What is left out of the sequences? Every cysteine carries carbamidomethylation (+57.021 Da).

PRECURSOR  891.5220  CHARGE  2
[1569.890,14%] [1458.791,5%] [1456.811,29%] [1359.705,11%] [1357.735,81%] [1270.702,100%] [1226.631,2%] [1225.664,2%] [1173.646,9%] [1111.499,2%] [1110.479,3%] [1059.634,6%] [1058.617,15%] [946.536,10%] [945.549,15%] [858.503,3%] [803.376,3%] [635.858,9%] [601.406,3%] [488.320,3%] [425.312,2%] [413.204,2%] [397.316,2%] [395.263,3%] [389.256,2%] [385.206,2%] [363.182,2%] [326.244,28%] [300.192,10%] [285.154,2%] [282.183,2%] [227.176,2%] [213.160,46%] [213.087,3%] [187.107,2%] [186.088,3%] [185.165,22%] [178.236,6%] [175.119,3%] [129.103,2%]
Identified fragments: 175.119 -> y1; 185.165 -> a2; 187.107 -> VS internal; 213.087 -> PD internal; 213.160 -> b2; 227.176 -> IL internal; 282.183 -> LVS-H2O internal; 300.192 -> LVS internal; 326.244 -> b3; 389.256 -> y3; 397.316 -> a4; 413.204 -> SPDI internal; 425.312 -> b4; 488.320 -> y4; 601.406 -> y5; 635.858 -> y11^2; 858.503 -> y7; 945.549 -> y8; 1058.617 -> y9; 1173.646 -> y10; 1270.702 -> y11; 1357.735 -> y12; 1456.811 -> y13; 1569.890 -> y14
Peptide call: VILVSPDISQEIVLTR
Match confidence: very high
Monoisotopic mass: 1781.0299 Da | Share of listed intensity explained: 86% | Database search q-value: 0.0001 | Neutral mass: 1781.029 Da | Residues the ladder does not order: V1-I2, Q10-E11, L14-T15

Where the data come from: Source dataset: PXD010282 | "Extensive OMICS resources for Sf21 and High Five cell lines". Species listed for the study: Spodoptera frugiperda and Trichoplusia ni. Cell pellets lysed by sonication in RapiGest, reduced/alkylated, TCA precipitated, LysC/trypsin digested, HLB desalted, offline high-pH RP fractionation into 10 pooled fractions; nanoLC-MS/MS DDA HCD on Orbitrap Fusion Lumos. Sample conditions: strain: High Five; material: cells; extract: tryptic peptides, high pH reversed-phase prefractionated; method: MaxQuant Andromeda peak list, HCD FTMS. Enzymatic digestion was performed using trypsin. These are deconvoluted peaks, so an ion of higher charge, the precursor included, can appear at its 1+ m/z.